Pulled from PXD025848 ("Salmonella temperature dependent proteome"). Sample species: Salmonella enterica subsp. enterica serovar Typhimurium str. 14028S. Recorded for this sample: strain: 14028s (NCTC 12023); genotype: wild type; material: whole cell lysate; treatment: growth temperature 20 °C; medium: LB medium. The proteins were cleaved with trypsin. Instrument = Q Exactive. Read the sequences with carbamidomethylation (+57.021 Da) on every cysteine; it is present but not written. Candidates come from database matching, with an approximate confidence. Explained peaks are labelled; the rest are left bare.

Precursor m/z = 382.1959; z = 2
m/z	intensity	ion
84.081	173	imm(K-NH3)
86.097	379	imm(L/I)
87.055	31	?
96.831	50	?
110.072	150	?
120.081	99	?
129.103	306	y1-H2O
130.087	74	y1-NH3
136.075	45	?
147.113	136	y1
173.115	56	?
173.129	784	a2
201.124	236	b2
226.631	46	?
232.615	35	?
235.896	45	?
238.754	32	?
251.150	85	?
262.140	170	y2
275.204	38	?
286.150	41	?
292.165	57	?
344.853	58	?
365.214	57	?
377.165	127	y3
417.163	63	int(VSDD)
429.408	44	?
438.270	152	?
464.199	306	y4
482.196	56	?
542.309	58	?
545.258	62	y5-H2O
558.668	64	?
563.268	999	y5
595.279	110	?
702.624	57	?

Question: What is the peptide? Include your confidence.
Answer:
1. SLVSDDK 0.99

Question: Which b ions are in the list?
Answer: b2.

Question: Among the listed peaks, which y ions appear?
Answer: y1, y2, y3, y4 and y5.